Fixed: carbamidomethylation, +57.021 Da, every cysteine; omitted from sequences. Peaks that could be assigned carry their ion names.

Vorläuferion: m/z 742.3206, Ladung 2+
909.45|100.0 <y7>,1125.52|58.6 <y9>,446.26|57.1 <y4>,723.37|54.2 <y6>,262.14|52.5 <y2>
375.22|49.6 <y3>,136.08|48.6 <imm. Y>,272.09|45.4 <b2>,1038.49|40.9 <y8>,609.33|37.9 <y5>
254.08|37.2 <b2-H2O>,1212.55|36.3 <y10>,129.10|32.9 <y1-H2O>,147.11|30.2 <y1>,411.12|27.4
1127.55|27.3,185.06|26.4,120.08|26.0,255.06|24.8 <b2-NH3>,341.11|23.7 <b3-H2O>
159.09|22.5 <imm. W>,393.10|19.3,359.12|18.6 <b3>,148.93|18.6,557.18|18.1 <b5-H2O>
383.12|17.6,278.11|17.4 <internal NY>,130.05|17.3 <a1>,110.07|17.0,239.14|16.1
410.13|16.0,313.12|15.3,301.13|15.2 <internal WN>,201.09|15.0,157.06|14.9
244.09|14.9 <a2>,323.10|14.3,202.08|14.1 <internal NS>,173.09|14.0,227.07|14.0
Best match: [Acetyl]-DNSSEWNYALDK, likely, 65%; alternatively none of these, unlikely, 35%
Measured neutral mass: 1482.627 Da

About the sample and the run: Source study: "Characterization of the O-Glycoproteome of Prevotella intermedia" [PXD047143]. Taxonomy: Prevotella intermedia ATCC 25611 = DSM 20706. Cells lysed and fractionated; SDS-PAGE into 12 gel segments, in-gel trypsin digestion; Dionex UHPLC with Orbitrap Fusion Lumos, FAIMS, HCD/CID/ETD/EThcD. Conditions of this sample: strain: ATCC 25611. Proteolytic enzyme: trypsin. Note that the instrument was Orbitrap Fusion Lumos.